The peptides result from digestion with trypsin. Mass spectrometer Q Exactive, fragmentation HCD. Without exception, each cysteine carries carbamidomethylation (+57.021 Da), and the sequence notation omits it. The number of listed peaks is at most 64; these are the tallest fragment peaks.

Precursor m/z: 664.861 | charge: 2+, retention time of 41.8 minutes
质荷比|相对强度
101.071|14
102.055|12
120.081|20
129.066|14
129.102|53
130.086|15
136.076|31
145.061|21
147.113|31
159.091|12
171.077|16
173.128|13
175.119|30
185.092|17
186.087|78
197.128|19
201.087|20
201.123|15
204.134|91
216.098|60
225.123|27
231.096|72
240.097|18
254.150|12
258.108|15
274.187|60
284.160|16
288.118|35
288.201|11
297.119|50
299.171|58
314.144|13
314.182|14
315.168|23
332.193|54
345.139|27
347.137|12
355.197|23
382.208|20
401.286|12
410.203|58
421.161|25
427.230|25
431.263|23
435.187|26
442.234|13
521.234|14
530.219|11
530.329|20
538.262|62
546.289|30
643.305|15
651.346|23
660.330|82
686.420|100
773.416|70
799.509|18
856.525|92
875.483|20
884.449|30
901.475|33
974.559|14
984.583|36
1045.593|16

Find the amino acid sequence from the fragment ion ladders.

The precursor ion at m/z 664.861 carries charge 2+, so its neutral mass is 1327.707 Da.

With water plus a proton (19.018) as the starting point, the y ladder from the C-terminus reads:
y1 175.119: +156.101 = R
y2 288.201: +113.082 = L/I
y3 401.286: +113.085 = L/I
y4 530.329: +129.043 = E
y(n) 686.420: +156.091 = a gap consistent with R, or G + V
y(n) 799.509: +113.089 = L/I
y(n) 856.525: +57.016 = G
y(n) 984.583: +128.058 = Q
What remains between the final y ion and the whole peptide (MH+)? 344.13 = a gap that this step does not resolve

Reading the b ions from the N-terminus, with a proton (1.007) as the start:
b2 145.061: +144.054 = a gap consistent with G + S
b3 216.098: +71.037 = A
b4 345.139: +129.041 = E
b6 530.219: +185.080 = a gap consistent with A + N, or G + Q
b7 643.305: +113.086 = L/I

Together the steps give <144.054>AEQGL<156.091>ELLR, with each open stretch written as its mass. Any L could be I.

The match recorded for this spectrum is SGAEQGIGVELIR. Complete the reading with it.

144.054 Da is SG, whose residues add up to 144.053.
156.091 Da is GV, whose residues add up to 156.090.
Peptide mass: 1327.710 Da (calculated).

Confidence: confident, 99%
Ions assigned: 686.42 (y6) | 856.53 (y8) | 216.10 (b3) | 984.58 (y9) | 175.12 (y1) | 345.14 (b4) | 145.06 (b2) | 530.33 (y4) | 799.51 (y7) | 240.10 (internal GAE-H2O) | 258.11 (internal GAE) | 643.31 (b7) | 101.07 (imm(Q)) | 401.29 (y3) | 102.06 (imm(E)) | 530.22 (b6) | 288.20 (y2)
Apparently also in the isolation window: QLGQQLNDVQGK (2+), giving 147.11 (y1) | 204.13 (y2) | 299.17 (b3) | 332.19 (y3) | 427.23 (b4) | 431.26 (y4) | 546.29 (y5) | 660.33 (y6) | 773.42 (y7) | 901.48 (y8)